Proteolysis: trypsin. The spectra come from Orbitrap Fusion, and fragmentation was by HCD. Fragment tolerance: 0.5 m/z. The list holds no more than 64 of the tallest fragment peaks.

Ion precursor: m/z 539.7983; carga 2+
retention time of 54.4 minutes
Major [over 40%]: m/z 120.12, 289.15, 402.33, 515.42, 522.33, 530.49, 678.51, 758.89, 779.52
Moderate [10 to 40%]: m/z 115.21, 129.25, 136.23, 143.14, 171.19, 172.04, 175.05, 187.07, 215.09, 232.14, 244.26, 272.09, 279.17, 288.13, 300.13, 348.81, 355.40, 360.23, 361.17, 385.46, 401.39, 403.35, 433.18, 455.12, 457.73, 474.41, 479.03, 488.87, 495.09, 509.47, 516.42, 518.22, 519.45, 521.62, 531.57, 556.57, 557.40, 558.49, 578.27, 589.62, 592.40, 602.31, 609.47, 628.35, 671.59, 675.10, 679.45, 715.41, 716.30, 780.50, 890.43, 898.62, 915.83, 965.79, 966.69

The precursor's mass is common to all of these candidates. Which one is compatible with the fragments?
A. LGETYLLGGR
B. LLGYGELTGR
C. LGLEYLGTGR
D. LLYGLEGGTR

Answer: A
Looking at matched b and y ions, we get 12 for A, 4 for B, 5 for C and 3 for D.

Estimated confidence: 99%
Assigned peaks:
  175.05 y1
  232.14 y2
  289.15 y3
  402.33 y4
  515.42 y5
  678.51 y6
  779.52 y7
  965.79 y9
  171.19 b2
  300.13 b3
  401.39 b4
  143.14 a2
  272.09 a3 or y3-NH3
  530.49 prec-H2O^2
  136.23 imm(Y)
  403.35 y4 iso1
  516.42 y5 iso1
  679.45 y6 iso1
  780.50 y7 iso1
  966.69 y9 iso1